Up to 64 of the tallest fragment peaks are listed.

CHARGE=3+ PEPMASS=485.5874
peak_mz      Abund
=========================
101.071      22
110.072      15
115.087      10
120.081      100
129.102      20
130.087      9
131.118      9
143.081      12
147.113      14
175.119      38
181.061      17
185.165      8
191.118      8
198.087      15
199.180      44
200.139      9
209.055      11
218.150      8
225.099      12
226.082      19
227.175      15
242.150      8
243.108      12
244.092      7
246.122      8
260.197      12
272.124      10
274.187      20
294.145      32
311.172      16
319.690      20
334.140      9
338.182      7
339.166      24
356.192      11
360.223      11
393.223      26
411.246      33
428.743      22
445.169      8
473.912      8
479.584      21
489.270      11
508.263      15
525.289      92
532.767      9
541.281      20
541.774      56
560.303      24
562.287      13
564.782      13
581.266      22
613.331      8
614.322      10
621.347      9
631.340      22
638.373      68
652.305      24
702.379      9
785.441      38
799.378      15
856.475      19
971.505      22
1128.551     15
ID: QNLQDAFLNHVR (confidence 99%)
Chemical formula: C63H99N21O19 | Calculated mass: 1453.7426 Da | Mass error: -1.5 ppm | Backbone bonds with an ion: 10 of 11 | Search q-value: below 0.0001 | Source protein: RNA-binding protein Hfq (hfq, A1B9J4) | Location: 6-17 | Order not fixed by the main ion series: Q1-N2
Annotated peaks: 101.071 a1, 110.072 imm H, 120.081 imm F, 175.119 y1, 225.099 b2-H2O, 226.082 b2-NH3, 242.150 internal LQ, 243.108 b2, 244.092 internal QD, 274.187 y2, 319.690 y5 2+, 334.140 internal DAF, 338.182 b3-H2O, 339.166 b3-NH3, 356.192 b3, 393.223 y6 2+, 411.246 y3, 428.743 y7 2+, 479.584 prec-H2O 3+, 508.263 y4-NH3, 525.289 y4, 541.281 y9-H2O 2+, 541.774 y9-NH3 2+, 581.266 b5-H2O, 621.347 y5-NH3, 638.373 y5, 652.305 b6-H2O, 785.441 y6, 799.378 b7-H2O, 856.475 y7, 971.505 y8

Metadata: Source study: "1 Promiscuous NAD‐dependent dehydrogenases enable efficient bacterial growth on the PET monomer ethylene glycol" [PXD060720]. The origin of the sample is Paracoccus denitrificans SD1. Experimental condition: material: cells. enzyme=trypsin. Spectra were recorded on Orbitrap Exploris 480 using HCD fragmentation.